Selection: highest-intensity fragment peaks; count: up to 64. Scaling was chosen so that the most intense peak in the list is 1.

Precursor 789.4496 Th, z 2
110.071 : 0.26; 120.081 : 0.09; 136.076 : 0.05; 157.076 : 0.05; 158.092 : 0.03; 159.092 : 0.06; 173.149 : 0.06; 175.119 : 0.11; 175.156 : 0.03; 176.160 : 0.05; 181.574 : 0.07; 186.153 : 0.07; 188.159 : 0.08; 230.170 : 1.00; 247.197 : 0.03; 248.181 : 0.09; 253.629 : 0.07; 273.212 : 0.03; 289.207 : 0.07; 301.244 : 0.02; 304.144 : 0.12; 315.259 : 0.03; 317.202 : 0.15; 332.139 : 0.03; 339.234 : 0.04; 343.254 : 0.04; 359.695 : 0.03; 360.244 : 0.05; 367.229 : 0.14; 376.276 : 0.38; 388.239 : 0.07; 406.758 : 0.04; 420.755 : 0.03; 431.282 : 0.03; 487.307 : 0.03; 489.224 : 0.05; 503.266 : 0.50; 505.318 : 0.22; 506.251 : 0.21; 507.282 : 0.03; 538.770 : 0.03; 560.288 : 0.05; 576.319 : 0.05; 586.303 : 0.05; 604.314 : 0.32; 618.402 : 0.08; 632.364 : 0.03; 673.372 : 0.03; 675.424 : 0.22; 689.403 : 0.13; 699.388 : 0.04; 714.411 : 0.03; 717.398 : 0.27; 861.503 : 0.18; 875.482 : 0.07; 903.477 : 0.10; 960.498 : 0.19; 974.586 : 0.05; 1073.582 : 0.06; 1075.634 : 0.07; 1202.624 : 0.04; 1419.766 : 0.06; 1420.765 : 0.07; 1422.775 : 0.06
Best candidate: [TMT6plex]-SADTLWGIQ[Deamidated]K[TMT6plex]
Certainty: almost certain
Mods: a TMT 6/10/11-plex tag on the N-terminus, deamidation on Q9 and a TMT 6/10/11-plex tag on K10 | Elemental formula: C66[13C]8H118N14[15N]2O21 | Calculated monoisotopic mass: 1576.8867 Da | Error: -1.3 ppm | Explained intensity: 65% | Observed mass: 1576.885 Da | Order taken from the database: none
Marked peaks:
230.17,cleaved tag
503.27,b3+
376.28,y1+
604.31,b4+
717.40,b5+
505.32,y2+
675.42,y4+
960.50,b7+
861.50,y5+
317.20,b1+
689.40,a5+
903.48,b6+
618.40,y3+
289.21,a1+
388.24,b2+
875.48,a6+
1075.63,y7+
1073.58,b8+
159.09,immonium W
360.24,a2+
974.59,y6+
576.32,a4+
586.30,b4-H2O+
699.39,b5-H2O+
1202.62,b9+
487.31,y2-H2O+

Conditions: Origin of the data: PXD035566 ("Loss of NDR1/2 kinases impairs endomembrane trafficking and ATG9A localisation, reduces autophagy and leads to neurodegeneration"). Origin (species): Mus musculus. Recorded for this sample: strain: C57BL/6J background; material: hippocampus; time: postnatal day 20; extract: total proteome (phospho-enrichment flow-through), high-pH reversed-phase fraction; tmt mix: 5 control and 5 Ndr1/2 double knockout hippocampi; fraction: high-pH fraction 4. The proteins were cleaved with trypsin. Mass spectrometer: Orbitrap Eclipse. Fragmentation method: HCD.